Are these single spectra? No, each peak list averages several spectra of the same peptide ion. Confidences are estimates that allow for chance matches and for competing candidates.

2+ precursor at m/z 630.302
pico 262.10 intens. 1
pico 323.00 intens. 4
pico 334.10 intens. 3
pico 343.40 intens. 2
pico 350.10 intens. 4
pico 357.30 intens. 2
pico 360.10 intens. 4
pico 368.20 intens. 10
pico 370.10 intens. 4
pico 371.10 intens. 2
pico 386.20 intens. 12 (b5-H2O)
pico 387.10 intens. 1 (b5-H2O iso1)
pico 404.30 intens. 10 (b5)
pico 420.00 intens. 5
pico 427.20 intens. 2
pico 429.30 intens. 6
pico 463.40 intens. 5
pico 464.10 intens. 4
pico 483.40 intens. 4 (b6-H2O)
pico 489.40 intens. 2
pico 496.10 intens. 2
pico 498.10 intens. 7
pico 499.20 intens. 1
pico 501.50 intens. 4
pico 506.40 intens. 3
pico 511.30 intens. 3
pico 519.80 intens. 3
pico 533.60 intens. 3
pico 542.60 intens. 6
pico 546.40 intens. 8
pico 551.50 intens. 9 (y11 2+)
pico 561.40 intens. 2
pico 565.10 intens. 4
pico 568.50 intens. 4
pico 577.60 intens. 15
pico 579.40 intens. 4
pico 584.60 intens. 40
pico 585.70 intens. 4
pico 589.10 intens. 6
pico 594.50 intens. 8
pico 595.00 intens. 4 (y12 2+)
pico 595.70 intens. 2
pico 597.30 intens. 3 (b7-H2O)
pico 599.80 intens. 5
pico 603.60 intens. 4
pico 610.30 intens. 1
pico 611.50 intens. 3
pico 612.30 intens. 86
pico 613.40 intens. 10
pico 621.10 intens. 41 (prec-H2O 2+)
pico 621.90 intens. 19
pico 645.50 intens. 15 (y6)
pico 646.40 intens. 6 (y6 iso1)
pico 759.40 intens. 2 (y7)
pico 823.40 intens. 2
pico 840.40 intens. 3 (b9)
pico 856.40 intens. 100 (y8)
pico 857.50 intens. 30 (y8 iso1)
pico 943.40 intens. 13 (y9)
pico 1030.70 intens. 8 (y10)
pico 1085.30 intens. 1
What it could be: {"ASASSPNPQSGTR": "99%"}
Modified residues: none | Calculated mass: 1258.5902 Da | Share of listed intensity explained: 45% | Cleavages seen: 8 of 12 | Organism: Schizosaccharomyces pombe | Residues the ladder does not order: P8-Q9, S10-R13

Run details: Sample source (organism): Schizosaccharomyces pombe. Fragmentation technique: CID. Fragments were measured at unit resolution, so match them within 0.5 m/z.